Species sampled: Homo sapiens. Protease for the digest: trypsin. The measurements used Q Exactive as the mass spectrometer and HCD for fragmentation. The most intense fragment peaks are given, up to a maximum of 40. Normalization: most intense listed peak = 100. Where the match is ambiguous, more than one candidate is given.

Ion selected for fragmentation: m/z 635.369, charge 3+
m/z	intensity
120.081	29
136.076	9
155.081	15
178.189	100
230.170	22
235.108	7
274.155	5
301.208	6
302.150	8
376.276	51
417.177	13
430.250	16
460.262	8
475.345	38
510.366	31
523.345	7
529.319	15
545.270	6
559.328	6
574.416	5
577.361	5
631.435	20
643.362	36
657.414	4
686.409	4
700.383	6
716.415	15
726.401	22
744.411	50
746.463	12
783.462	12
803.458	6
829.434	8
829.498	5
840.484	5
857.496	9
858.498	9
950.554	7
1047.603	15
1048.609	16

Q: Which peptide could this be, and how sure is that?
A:
1. (+229.16)-AEVNTIPGFDGVVK(+229.16), 99%

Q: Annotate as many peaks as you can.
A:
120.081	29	imm F
136.076	9	?
155.081	15	PG internal
178.189	100	?
230.170	22	tag ion
235.108	7	?
274.155	5	?
301.208	6	b1
302.150	8	PGF internal
376.276	51	y1
417.177	13	PGFD internal
430.250	16	b2
460.262	8	?
475.345	38	y2
510.366	31	?
523.345	7	?
529.319	15	b3
545.270	6	?
559.328	6	?
574.416	5	y3
577.361	5	?
631.435	20	y4
643.362	36	b4
657.414	4	?
686.409	4	?
700.383	6	?
716.415	15	a5
726.401	22	b5-H2O
744.411	50	b5
746.463	12	y5
783.462	12	?
803.458	6	?
829.434	8	?
829.498	5	a6
840.484	5	?
857.496	9	b6
858.498	9	b6 M+1
950.554	7	y7
1047.603	15	y8
1048.609	16	y8 M+1